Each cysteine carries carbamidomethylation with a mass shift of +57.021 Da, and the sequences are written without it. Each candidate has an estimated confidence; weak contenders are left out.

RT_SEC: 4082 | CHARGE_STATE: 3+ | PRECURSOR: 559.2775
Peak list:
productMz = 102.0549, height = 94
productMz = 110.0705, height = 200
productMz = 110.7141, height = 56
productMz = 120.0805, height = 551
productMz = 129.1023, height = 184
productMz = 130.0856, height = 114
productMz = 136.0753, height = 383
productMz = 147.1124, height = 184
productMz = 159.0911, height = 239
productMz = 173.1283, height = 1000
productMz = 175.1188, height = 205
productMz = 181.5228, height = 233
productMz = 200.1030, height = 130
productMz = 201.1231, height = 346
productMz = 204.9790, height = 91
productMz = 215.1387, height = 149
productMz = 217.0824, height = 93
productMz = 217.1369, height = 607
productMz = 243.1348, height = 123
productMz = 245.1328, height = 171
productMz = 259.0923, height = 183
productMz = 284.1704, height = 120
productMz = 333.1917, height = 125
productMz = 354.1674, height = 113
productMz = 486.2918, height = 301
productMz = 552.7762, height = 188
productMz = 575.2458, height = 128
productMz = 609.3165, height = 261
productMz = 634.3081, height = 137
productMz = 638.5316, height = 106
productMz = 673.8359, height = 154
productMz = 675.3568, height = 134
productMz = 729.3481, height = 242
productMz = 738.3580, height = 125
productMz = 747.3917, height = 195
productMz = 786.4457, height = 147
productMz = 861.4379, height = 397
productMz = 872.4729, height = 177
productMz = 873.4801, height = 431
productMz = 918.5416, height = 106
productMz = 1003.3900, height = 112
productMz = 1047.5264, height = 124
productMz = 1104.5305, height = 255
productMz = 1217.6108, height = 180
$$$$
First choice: SLEELGWNLEDKDK - 0.99
Intensity explained: 51%
Bond coverage: 9 of 13
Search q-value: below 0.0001
Source protein: TFIIS N-terminal domain-containing protein (TGME49_269710, S8EY76)
Precursor neutral mass: 1674.811 Da
Order taken from the database: S1-L2, E10-D13
What each peak is:
imm. E 102.0549
y1-H2O 129.1023
y1-NH3 130.0856
y1 147.1124
imm. W 159.0911
a2 173.1283
b2 201.1231
internal LE-CO 215.1387
internal LE 243.1348
internal EE 259.0923
y9²⁺ 552.7762
y10²⁺ 609.3165
y5 634.3081
y11²⁺ 673.8359
y12-H2O²⁺ 729.3481
y12²⁺ 738.3580
y6 747.3917
y7 861.4379
y8 1047.5264
y9 1104.5305
y10 1217.6108

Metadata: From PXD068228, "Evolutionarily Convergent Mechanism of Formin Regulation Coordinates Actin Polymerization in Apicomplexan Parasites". The sample comes from Toxoplasma gondii ME49. Recorded for this sample: strain: ME49; extract: in-gel tryptic digest. The enzyme used for digestion was trypsin. The peptides were measured on Orbitrap Eclipse.